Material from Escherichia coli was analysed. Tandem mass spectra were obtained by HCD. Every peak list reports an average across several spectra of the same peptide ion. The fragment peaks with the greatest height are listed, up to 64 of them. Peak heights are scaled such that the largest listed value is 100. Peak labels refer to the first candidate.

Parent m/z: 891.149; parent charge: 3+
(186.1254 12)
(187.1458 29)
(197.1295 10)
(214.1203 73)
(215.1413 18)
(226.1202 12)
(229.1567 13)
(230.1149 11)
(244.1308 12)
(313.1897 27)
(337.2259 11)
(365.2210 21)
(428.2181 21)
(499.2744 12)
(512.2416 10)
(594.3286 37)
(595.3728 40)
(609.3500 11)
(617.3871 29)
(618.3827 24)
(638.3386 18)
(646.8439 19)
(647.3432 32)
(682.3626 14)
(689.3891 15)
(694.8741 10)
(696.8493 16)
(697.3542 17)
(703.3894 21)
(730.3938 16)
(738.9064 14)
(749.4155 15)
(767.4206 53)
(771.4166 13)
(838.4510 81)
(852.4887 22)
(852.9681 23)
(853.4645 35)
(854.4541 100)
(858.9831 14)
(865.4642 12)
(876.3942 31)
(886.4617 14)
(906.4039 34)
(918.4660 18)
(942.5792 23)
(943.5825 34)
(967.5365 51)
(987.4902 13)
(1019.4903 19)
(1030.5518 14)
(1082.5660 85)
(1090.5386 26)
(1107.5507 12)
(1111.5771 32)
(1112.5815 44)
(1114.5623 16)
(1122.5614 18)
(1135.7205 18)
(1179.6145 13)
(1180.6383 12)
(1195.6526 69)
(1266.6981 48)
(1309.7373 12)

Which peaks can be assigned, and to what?
854.45  y8
1082.57  y10
214.12  b2
1195.65  y11
767.42  y7
967.54  y9
1266.70  y12
595.37  y5
853.46  b15++ isotope
313.19  b3
852.97  b15++
703.39  b12++
646.84  b11++
638.34  b11-NH3++
730.39  b13-NH3++
749.42  b6
738.91  b13++
1030.55  y19++
186.13  a2
499.27  b4
694.87  b12-NH3++

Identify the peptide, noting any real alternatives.
VNVWLHKETANIALDLSGDGLHLR - 99%

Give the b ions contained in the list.
b2, b3, b4, b6, b11, b12, b13 and b15.

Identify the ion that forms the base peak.
The ion y8 accounts for m/z 854.4541: the last 8 residues (SGDGLHLR), charge 1+.

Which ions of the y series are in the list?
y5, y7, y8, y9, y10, y11, y12 and y19.

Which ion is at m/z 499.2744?
It is b4 at m/z 499.2744: the first 4 residues (VNVW), charge 1+.